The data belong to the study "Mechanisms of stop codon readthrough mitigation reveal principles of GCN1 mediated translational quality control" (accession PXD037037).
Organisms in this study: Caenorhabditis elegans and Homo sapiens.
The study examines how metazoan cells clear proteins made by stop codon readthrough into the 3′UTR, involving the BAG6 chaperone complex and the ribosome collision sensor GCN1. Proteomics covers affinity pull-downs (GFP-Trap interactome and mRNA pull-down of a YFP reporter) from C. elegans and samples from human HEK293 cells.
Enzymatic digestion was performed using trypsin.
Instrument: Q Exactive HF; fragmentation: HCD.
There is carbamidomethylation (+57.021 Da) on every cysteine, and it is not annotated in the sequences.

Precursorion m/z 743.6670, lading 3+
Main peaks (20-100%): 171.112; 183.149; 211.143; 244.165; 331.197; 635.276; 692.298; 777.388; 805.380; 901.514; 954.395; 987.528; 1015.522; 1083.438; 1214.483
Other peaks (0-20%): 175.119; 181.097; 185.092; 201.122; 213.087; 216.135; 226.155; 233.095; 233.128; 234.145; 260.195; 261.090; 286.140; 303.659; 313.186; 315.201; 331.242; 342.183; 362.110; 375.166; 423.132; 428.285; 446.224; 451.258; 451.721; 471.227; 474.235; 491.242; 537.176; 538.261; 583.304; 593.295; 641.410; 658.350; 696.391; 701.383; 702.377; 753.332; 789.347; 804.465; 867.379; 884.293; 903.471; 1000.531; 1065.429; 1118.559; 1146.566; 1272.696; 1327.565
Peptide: YREAN[Deamidated]GLPIMESNCFDPSK (highly likely, 95%)
Modified residues: deamidation on N5
Theoretical neutral mass: 2227.9878 Da
Bonds covered: 13 of 18
Measured neutral mass: 2227.979 Da
Fragment matches:
| m/z | ion |
|---|---|
| 234.15 | y2 |
| 331.20 | y3 |
| 446.22 | y4 |
| 593.30 | y5 |
| 753.33 | y6 |
| 867.38 | y7 |
| 954.40 | y8 |
| 1083.44 | y9 |
| 1214.48 | y10 |
| 1327.57 | y11 |
| 635.28 | b5 |
| 692.30 | b6 |
| 805.38 | b7 |
| 451.72 | b8^2 |
| 1015.52 | b9 |
| 1146.57 | b10 |
| 216.14 | y2-18 |
| 313.19 | y3-18 |
| 1065.43 | y9-18 |
| 789.35 | y14-17^2 |
| 777.39 | a7 |
| 987.53 | a9 |
| 1118.56 | a10 |
| 171.11 | int. GL |
| 183.15 | int. LP-28 |
| 185.09 | int. PS |
| 211.14 | int. LP |
| 213.09 | int. DP |
| 233.10 | int. ME-28 |
| 261.09 | int. ME |
| 286.14 | int. N[Deamidated]GL |
| 342.18 | int. PIM |
| 362.11 | int. SNC |
| 423.13 | int. CFD |
| 471.23 | int. PIME |
| 537.18 | int. NCFD |